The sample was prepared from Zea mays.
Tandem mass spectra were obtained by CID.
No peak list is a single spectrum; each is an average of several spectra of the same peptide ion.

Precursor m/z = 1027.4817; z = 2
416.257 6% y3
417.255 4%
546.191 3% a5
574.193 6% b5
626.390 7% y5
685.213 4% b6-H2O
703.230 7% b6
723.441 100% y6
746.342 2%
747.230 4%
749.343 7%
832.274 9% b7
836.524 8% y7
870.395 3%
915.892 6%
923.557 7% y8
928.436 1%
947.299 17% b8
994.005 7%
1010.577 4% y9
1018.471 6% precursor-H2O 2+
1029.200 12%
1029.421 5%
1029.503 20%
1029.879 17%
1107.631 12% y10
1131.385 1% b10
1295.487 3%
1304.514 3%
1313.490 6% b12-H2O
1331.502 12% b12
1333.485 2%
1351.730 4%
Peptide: AEEDEEEDPSSLPPLLQR [near certain]
PTMs: none
Elemental formula: C86H136N22O36
Calculated mass: 2052.9488 Da
Backbone bonds with an ion: 10 of 17